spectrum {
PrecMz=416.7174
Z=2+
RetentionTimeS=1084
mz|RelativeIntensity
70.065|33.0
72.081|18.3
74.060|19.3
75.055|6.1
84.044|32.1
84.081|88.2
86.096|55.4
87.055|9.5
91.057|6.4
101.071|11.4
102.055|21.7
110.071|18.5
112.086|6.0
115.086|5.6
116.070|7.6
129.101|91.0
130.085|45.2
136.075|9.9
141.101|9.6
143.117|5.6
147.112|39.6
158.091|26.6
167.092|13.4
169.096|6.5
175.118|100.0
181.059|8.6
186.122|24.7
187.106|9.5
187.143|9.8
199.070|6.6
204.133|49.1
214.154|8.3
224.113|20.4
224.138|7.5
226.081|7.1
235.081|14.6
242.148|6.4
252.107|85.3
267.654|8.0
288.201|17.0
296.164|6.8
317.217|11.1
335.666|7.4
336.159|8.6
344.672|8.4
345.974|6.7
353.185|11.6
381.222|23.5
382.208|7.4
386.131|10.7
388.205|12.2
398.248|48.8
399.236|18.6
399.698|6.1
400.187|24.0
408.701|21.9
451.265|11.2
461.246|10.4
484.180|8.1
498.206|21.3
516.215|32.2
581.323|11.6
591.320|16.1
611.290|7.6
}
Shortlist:
* GH[Carbamidomethyl]YTIGK: 45%
* [Carbamidomethyl]-GHYTIGK: 10%
Fragment matches (first sequence): 147.11: y1 | 204.13: y2 | 317.22: y3 | 581.32: y5 | 388.21: y6++ | 252.11: b2 | 516.22: b4 | 129.10: y1-H2O | 130.09: y1-NH3 | 186.12: y2-H2O | 187.11: y2-NH3 | 498.21: b4-H2O | 611.29: b5-H2O | 224.11: a2 | 74.06: immonium T | 84.08: immonium K-NH3 | 86.10: immonium L/I | 110.07: immonium H | 136.08: immonium Y

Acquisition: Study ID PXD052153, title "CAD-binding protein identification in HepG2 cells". Derived from Homo sapiens. Digested with trypsin. MS2 spectra: HCD, acquired on Q Exactive.